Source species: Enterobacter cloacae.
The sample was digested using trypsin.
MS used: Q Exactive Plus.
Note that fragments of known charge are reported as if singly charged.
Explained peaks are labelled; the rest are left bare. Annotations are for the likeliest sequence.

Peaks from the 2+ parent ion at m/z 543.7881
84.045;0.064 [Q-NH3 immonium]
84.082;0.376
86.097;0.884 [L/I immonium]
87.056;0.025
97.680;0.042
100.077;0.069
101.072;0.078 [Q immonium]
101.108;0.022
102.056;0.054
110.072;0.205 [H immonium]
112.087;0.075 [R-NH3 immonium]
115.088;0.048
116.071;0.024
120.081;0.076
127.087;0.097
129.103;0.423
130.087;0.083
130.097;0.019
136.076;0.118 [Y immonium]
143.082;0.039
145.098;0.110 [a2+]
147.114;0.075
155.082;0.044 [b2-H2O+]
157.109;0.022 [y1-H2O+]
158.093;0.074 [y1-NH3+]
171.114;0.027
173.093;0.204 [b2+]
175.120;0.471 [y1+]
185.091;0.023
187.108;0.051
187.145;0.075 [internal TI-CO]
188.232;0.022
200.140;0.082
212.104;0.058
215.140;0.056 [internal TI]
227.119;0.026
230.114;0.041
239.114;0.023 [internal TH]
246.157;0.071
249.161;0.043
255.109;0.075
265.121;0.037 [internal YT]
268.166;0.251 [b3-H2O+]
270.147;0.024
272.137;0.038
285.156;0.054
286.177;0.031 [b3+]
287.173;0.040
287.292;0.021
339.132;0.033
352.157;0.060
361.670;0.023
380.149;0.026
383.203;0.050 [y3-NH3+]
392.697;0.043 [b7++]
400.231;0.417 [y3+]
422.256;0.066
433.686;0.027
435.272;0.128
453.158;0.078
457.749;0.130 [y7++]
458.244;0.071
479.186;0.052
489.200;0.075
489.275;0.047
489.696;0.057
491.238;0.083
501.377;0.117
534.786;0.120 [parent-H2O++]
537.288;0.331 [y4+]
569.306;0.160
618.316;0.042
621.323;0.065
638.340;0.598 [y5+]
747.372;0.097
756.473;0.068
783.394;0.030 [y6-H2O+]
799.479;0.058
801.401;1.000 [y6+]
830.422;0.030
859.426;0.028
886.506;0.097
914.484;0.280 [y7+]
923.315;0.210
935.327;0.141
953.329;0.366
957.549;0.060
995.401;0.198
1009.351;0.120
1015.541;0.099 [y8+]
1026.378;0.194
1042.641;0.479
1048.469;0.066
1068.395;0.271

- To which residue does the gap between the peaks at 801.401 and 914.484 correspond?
  Observed difference: 113.083. Matching residue: leucine or isoleucine (L/I). Residue mass: 113.084.

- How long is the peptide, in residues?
  Length: 9 residues.

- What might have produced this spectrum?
  ATIYTHPQR
Probability correct: 99%

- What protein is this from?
  Sulfur carrier protein FdhD (fdhD, A0A7H8UC48), residues 265 to 273.

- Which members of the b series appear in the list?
  b2, b3 and b7.

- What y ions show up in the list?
  y1, y3, y4, y5, y6, y7 and y8.

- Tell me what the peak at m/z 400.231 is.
  The peak at m/z 400.231 belongs to y3+, i.e. the last 3 residues (PQR), charge 1+.